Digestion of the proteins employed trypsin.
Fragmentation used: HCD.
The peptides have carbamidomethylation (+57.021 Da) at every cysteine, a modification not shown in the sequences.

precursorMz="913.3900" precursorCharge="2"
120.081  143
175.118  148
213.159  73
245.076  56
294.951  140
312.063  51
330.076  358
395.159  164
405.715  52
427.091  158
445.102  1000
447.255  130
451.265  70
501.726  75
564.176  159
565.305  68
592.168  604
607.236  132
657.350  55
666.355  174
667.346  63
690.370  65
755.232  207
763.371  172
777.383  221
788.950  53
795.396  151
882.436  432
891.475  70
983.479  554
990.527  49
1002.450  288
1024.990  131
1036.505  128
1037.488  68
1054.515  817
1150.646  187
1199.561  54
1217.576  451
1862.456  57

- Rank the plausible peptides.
  CGEDFYATSETNYIR
Est. probability: 99%
Alternative assignments: -

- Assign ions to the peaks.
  {"y9": 1054.52, "y8": 983.48, "y10": 1217.58, "y7": 882.44, "y6-H2O": 777.38, "y5": 666.36, "y6": 795.40, "y1": 175.12, "immonium F": 120.08, "y9-H2O": 1036.51, "y3": 451.27, "y4": 565.31, "y9-NH3": 1037.49, "int. ED": 245.08, "y10-H2O": 1199.56}

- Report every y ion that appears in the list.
  y1, y3, y4, y5, y6, y7, y8, y9 and y10.

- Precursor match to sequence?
  The calculated m/z is 913.3885, so the error is +1.6 ppm.